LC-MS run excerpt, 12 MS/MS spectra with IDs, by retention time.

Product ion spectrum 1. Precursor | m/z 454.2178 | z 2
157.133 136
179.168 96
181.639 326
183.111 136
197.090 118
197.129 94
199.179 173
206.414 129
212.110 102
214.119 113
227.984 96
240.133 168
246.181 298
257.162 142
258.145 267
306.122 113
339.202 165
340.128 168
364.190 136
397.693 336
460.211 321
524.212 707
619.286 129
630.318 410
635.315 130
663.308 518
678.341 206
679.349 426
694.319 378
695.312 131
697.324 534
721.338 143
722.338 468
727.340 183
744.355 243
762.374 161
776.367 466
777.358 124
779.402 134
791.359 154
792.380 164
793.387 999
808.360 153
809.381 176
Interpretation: VNGISM[Oxidation]DR
Confidence: probable, 90%
Protein: Probable ATP-dependent permease (ADP1, P25371)
Neutral mass: 906.421 Da
Residues whose order the peaks leave open: G3-I4, S5-R8
Identified fragments:
157.133 136 ?
179.168 96 ?
181.639 326 ?
183.111 136 ?
197.090 118 b2-NH3+
197.129 94 ?
199.179 173 ?
206.414 129 ?
212.110 102 ?
214.119 113 b2+
227.984 96 ?
240.133 168 ?
246.181 298 ?
257.162 142 ?
258.145 267 ?
306.122 113 ?
339.202 165 ?
340.128 168 ?
364.190 136 ?
397.693 336 ?
460.211 321 ?
524.212 707 y4+
619.286 129 y5-H2O+
630.318 410 y6-CH4SO+
635.315 130 ?
663.308 518 ?
678.341 206 ?
679.349 426 ?
694.319 378 y6+
695.312 131 ?
697.324 534 ?
721.338 143 ?
722.338 468 ?
727.340 183 ?
744.355 243 ?
762.374 161 ?
776.367 466 ?
777.358 124 ?
779.402 134 ?
791.359 154 ?
792.380 164 ?
793.387 999 ?
808.360 153 y7+
809.381 176 ?

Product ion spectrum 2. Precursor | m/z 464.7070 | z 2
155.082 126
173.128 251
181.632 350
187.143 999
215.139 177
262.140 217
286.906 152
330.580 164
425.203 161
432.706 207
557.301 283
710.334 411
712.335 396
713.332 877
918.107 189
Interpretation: AM[Oxidation]GDLYDK
Confidence: probable, 90%
Protein: Class E vacuolar protein-sorting machinery protein HSE1 (HSE1, P38753)
Neutral mass: 927.399 Da
Residues whose order the peaks leave open: A1-M2, G3-L5, D7-K8
Identified fragments:
155.082 126 b2-CH4SO+
173.128 251 ?
181.632 350 ?
187.143 999 ?
215.139 177 ?
262.140 217 y2+
286.906 152 ?
330.580 164 ?
425.203 161 y3+
432.706 207 prec-CH4SO++
557.301 283 ?
710.334 411 y6+
712.335 396 ?
713.332 877 ?
918.107 189 ?

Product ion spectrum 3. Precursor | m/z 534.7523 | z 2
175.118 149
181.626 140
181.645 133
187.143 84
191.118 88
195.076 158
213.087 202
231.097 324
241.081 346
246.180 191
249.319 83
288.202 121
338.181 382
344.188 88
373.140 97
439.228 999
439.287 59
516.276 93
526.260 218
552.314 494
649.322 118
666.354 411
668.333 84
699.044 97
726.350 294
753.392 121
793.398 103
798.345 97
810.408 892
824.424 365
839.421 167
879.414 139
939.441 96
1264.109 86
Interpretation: EEGSNITYR
Confidence: confident, 99%
Protein: Vacuolar protein sorting-associated protein 41 (VPS41, P38959)
Neutral mass: 1067.490 Da
Residues whose order the peaks leave open: none
Identified fragments:
175.118 149 y1+
181.626 140 ?
181.645 133 ?
187.143 84 ?
191.118 88 ?
195.076 158 ?
213.087 202 ?
231.097 324 a2+
241.081 346 b2-H2O+
246.180 191 ?
249.319 83 ?
288.202 121 ?
338.181 382 y2+
344.188 88 ?
373.140 97 ?
439.228 999 y3+
439.287 59 ?
516.276 93 ?
526.260 218 ?
552.314 494 y4+
649.322 118 y5-NH3+
666.354 411 y5+
668.333 84 ?
699.044 97 ?
726.350 294 ?
753.392 121 y6+
793.398 103 ?
798.345 97 ?
810.408 892 y7+
824.424 365 ?
839.421 167 ?
879.414 139 ?
939.441 96 y8+
1264.109 86 ?

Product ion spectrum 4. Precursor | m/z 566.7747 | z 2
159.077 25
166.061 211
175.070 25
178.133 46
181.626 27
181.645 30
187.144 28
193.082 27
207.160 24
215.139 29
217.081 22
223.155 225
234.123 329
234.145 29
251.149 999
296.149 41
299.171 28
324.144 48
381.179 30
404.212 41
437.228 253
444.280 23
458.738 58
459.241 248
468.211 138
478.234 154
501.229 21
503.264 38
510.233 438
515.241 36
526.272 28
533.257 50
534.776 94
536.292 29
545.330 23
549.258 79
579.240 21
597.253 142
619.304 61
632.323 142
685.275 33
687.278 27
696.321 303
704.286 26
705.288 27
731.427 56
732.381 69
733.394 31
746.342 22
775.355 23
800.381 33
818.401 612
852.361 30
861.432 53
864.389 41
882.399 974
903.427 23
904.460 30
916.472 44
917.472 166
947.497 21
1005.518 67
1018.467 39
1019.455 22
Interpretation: LHWVESM[Oxidation]SK
Confidence: confident, 99%
Protein: V-type proton ATPase subunit a, vacuolar isoform (VPH1, P32563)
Neutral mass: 1131.535 Da
Residues whose order the peaks leave open: S8-K9
Identified fragments:
159.077 25 ?
166.061 211 ?
175.070 25 ?
178.133 46 ?
181.626 27 ?
181.645 30 ?
187.144 28 ?
193.082 27 ?
207.160 24 ?
215.139 29 ?
217.081 22 internal ES
223.155 225 a2+
234.123 329 ?
234.145 29 y2+
251.149 999 b2+
296.149 41 internal HW-CO
299.171 28 ?
324.144 48 internal HW
381.179 30 y3+
404.212 41 y4-CH4SO+
437.228 253 b3+
444.280 23 ?
458.738 58 ?
459.241 248 ?
468.211 138 y4+
478.234 154 y8-CH4SO++
501.229 21 y8-H2O++
503.264 38 ?
510.233 438 y8++
515.241 36 ?
526.272 28 ?
533.257 50 y5-CH4SO+
534.776 94 prec-CH4SO++
536.292 29 b4+
545.330 23 ?
549.258 79 ?
579.240 21 y5-H2O+
597.253 142 y5+
619.304 61 ?
632.323 142 y6-CH4SO+
685.275 33 ?
687.278 27 ?
696.321 303 y6+
704.286 26 ?
705.288 27 ?
731.427 56 ?
732.381 69 ?
733.394 31 ?
746.342 22 ?
775.355 23 ?
800.381 33 ?
818.401 612 y7-CH4SO+
852.361 30 ?
861.432 53 ?
864.389 41 y7-H2O+
882.399 974 y7+
903.427 23 ?
904.460 30 ?
916.472 44 ?
917.472 166 ?
947.497 21 ?
1005.518 67 ?
1018.467 39 ?
1019.455 22 y8+
Another precursor seems to contribute: DASESVTPVTK/2 at m/z 567.29, with 444.280 [y4+]; 545.330 [y5+]; 731.427 [y7+]; 947.497 [y9+]

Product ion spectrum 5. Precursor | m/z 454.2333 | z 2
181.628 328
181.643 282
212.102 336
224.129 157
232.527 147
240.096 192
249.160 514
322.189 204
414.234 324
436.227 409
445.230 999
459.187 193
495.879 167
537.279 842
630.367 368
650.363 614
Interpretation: QELTNFR
Confidence: confident, 99%
Protein: 3-ketodihydrosphingosine reductase TSC10 (TSC10, P38342)
Neutral mass: 906.452 Da
Residues whose order the peaks leave open: Q1-E2, F6-R7
Identified fragments:
181.628 328 ?
181.643 282 ?
212.102 336 ?
224.129 157 ?
232.527 147 ?
240.096 192 b2-H2O+
249.160 514 ?
322.189 204 y2+
414.234 324 ?
436.227 409 y3+
445.230 999 prec-H2O++
459.187 193 ?
495.879 167 ?
537.279 842 y4+
630.367 368 ?
650.363 614 y5+

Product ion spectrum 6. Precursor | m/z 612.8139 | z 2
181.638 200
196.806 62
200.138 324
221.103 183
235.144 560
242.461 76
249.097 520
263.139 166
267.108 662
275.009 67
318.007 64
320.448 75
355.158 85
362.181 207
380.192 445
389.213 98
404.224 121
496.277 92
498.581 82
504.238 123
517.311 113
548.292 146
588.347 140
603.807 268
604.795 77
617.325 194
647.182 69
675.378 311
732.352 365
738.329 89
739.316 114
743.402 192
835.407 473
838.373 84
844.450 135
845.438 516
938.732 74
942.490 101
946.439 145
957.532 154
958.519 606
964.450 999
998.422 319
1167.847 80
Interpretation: EHLIDIDNQK
Confidence: confident, 99%
Protein: Myosin-2 (MYO2, P19524)
Neutral mass: 1223.613 Da
Residues whose order the peaks leave open: N8-K10
Identified fragments:
181.638 200 ?
196.806 62 ?
200.138 324 ?
221.103 183 ?
235.144 560 ?
242.461 76 ?
249.097 520 b2-H2O+
263.139 166 ?
267.108 662 b2+
275.009 67 ?
318.007 64 ?
320.448 75 ?
355.158 85 ?
362.181 207 b3-H2O+
380.192 445 b3+
389.213 98 y3+
404.224 121 ?
496.277 92 ?
498.581 82 ?
504.238 123 y4+
517.311 113 ?
548.292 146 y9++
588.347 140 ?
603.807 268 prec-H2O++
604.795 77 ?
617.325 194 y5+
647.182 69 ?
675.378 311 ?
732.352 365 y6+
738.329 89 ?
739.316 114 ?
743.402 192 ?
835.407 473 ?
838.373 84 ?
844.450 135 ?
845.438 516 y7+
938.732 74 ?
942.490 101 ?
946.439 145 ?
957.532 154 ?
958.519 606 y8+
964.450 999 ?
998.422 319 ?
1167.847 80 ?

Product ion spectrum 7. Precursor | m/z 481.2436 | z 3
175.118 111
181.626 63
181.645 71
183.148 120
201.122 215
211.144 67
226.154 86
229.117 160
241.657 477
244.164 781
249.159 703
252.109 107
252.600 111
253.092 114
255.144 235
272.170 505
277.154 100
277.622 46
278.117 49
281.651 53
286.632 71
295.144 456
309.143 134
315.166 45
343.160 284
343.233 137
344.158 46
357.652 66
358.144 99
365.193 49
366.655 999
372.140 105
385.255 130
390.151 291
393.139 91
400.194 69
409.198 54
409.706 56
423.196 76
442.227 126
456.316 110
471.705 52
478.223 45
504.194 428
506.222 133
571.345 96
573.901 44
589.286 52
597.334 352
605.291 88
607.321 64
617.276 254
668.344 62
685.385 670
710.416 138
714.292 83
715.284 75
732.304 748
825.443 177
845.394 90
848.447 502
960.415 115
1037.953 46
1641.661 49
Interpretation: DHHNIDIDPLPR
Confidence: confident, 99%
Protein: Glutathione hydrolase proenzyme (ECM38, Q05902)
Neutral mass: 1440.709 Da
Residues whose order the peaks leave open: D1-H2
Identified fragments:
175.118 111 y1+
181.626 63 ?
181.645 71 ?
183.148 120 internal PL-CO
201.122 215 internal ID-CO
211.144 67 internal PL
226.154 86 ?
229.117 160 internal ID
241.657 477 y4++
244.164 781 ?
249.159 703 ?
252.109 107 internal HN
252.600 111 b4++
253.092 114 b2+
255.144 235 y2-NH3+
272.170 505 y2+
277.154 100 ?
277.622 46 ?
278.117 49 ?
281.651 53 ?
286.632 71 ?
295.144 456 ?
309.143 134 b5++
315.166 45 ?
343.160 284 internal NID
343.233 137 ?
344.158 46 ?
357.652 66 b6-H2O++
358.144 99 b6-NH3++
365.193 49 internal HNI
366.655 999 b6++
372.140 105 b3-H2O+
385.255 130 y3+
390.151 291 b3+
393.139 91 ?
400.194 69 ?
409.198 54 ?
409.706 56 ?
423.196 76 b7++
442.227 126 ?
456.316 110 ?
471.705 52 b8-H2O++
478.223 45 ?
504.194 428 b4+
506.222 133 ?
571.345 96 ?
573.901 44 ?
589.286 52 a5+
597.334 352 y5+
605.291 88 ?
607.321 64 ?
617.276 254 b5+
668.344 62 ?
685.385 670 ?
710.416 138 y6+
714.292 83 b6-H2O+
715.284 75 ?
732.304 748 b6+
825.443 177 y7+
845.394 90 b7+
848.447 502 ?
960.415 115 b8+
1037.953 46 ?
1641.661 49 ?

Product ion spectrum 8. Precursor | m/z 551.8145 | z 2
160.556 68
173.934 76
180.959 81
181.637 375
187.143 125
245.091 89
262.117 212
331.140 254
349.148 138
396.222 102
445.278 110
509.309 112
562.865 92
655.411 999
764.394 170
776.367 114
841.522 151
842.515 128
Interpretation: FNSVPIANIK
Confidence: probable, 90%
Protein: DSC E3 ubiquitin ligase complex subunit 3 (DSC3, Q12015)
Neutral mass: 1101.614 Da
Residues whose order the peaks leave open: F1-N2, P5-I6, A7-K10
Identified fragments:
160.556 68 ?
173.934 76 ?
180.959 81 ?
181.637 375 ?
187.143 125 ?
245.091 89 b2-NH3+
262.117 212 b2+
331.140 254 b3-H2O+
349.148 138 b3+
396.222 102 internal PIAN
445.278 110 y4+
509.309 112 internal PIANI
562.865 92 ?
655.411 999 y6+
764.394 170 ?
776.367 114 ?
841.522 151 y8+
842.515 128 ?

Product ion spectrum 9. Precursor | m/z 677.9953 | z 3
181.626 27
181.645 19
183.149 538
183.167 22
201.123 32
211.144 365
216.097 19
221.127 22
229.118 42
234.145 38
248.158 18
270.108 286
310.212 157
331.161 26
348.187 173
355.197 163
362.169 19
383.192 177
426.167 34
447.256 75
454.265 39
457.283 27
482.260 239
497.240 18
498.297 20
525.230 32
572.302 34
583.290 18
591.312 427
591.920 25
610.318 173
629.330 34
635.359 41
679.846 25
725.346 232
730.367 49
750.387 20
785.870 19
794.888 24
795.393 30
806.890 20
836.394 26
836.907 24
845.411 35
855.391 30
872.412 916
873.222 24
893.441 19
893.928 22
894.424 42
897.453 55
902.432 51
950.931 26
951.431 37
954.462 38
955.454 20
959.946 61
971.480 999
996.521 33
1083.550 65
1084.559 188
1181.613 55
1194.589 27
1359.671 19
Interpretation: IDNTETFQSVFDHLHTK
Confidence: probable, 90%
Protein: Glycerol-3-phosphate O-acyltransferase 2 (GPT2, P36148)
Neutral mass: 2030.964 Da
Residues whose order the peaks leave open: F7-Q8, L14-H15, T16-K17
Identified fragments:
181.626 27 ?
181.645 19 ?
183.149 538 ?
183.167 22 ?
201.123 32 a2+
211.144 365 ?
216.097 19 ?
221.127 22 ?
229.118 42 b2+
234.145 38 ?
248.158 18 y2+
270.108 286 ?
310.212 157 ?
331.161 26 ?
348.187 173 ?
355.197 163 ?
362.169 19 ?
383.192 177 ?
426.167 34 ?
447.256 75 ?
454.265 39 ?
457.283 27 ?
482.260 239 ?
497.240 18 ?
498.297 20 y4+
525.230 32 ?
572.302 34 ?
583.290 18 ?
591.312 427 ?
591.920 25 ?
610.318 173 ?
629.330 34 ?
635.359 41 y5+
679.846 25 y11++
725.346 232 ?
730.367 49 y12++
750.387 20 y6+
785.870 19 ?
794.888 24 y13++
795.393 30 y13++ isotope
806.890 20 ?
836.394 26 ?
836.907 24 ?
845.411 35 y14++
855.391 30 ?
872.412 916 ?
873.222 24 ?
893.441 19 ?
893.928 22 y15-NH3++
894.424 42 y15-NH3++ isotope
897.453 55 y7+
902.432 51 y15++
950.931 26 ?
951.431 37 y16-NH3++
954.462 38 ?
955.454 20 ?
959.946 61 y16++
971.480 999 ?
996.521 33 y8+
1083.550 65 y9+
1084.559 188 ?
1181.613 55 ?
1194.589 27 y10-NH3+
1359.671 19 ?
Another precursor seems to contribute: GDPIVFDYVNSK/2 at m/z 677.34, with 234.145 [y2+]; 270.108 [b3+]; 348.187 [y3+]; 383.192 [b4+]; 447.256 [y4+]; 482.260 [b5+]; 610.318 [y5+]; 629.330 [b6+]; 725.346 [y6+]; 872.412 [y7+]; 971.480 [y8+]; 1084.559 [y9+]; 1181.613 [y10+]

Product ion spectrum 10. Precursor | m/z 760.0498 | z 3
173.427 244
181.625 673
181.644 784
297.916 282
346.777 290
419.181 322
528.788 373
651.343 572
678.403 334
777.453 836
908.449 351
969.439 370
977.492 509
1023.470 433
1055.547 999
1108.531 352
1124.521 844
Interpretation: GSHGIIIVYDVTDQESFNGVK
Confidence: probable, 90%
Protein: GTP-binding protein YPT1 (YPT1, P01123)
Neutral mass: 2277.128 Da
Residues whose order the peaks leave open: G1-I7, Y9-D10, Q14-E15, S16-K21
Identified fragments:
173.427 244 ?
181.625 673 ?
181.644 784 ?
297.916 282 ?
346.777 290 ?
419.181 322 ?
528.788 373 ?
651.343 572 y6+
678.403 334 b7+
777.453 836 b8+
908.449 351 y8+
969.439 370 ?
977.492 509 ?
1023.470 433 y9+
1055.547 999 b10+
1108.531 352 ?
1124.521 844 y10+

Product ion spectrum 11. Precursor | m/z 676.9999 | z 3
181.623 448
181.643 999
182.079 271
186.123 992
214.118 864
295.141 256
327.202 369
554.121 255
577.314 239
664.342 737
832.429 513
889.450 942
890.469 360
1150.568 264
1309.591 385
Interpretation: NVIFFVTDGM[Oxidation]GPASLSMAR
Confidence: probable, 90%
Protein: Repressible alkaline phosphatase (PHO8, P11491)
Neutral mass: 2027.978 Da
Residues whose order the peaks leave open: N1-V2, F4-V6, T7-M10, P12-A13, L15-R19
Identified fragments:
181.623 448 ?
181.643 999 ?
182.079 271 ?
186.123 992 a2+
214.118 864 b2+
295.141 256 internal FF
327.202 369 b3+
554.121 255 ?
577.314 239 y5+
664.342 737 y6+
832.429 513 y8+
889.450 942 y9+
890.469 360 ?
1150.568 264 ?
1309.591 385 y13+

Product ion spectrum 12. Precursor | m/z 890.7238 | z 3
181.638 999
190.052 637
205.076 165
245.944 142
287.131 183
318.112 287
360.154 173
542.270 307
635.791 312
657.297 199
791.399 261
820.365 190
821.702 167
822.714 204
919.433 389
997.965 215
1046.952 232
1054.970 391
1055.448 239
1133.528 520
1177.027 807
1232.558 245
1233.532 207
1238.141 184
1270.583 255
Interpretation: [Acetyl]-M[Oxidation]QPFDSGHDDLVHDVVYDFYGR
Confidence: probable, 90%
Protein: Nucleoporin SEH1 (SEH1, P53011)
Neutral mass: 2669.150 Da
Residues whose order the peaks leave open: P3-F4, D5-V12, D14-V15, F19-R22
Identified fragments:
181.638 999 ?
190.052 637 b1+
205.076 165 ?
245.944 142 ?
287.131 183 ?
318.112 287 b2+
360.154 173 internal PFD
542.270 307 y4+
635.791 312 y10++
657.297 199 y5+
791.399 261 ?
820.365 190 y6+
821.702 167 ?
822.714 204 ?
919.433 389 y7+
997.965 215 ?
1046.952 232 ?
1054.970 391 y18++
1055.448 239 ?
1133.528 520 y9+
1177.027 807 y20++
1232.558 245 y21-NH3++
1233.532 207 ?
1238.141 184 ?
1270.583 255 y10+

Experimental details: The sample originates from Saccharomyces cerevisiae. The protease used was trypsin. How were the spectra acquired? On Orbitrap Eclipse, using HCD.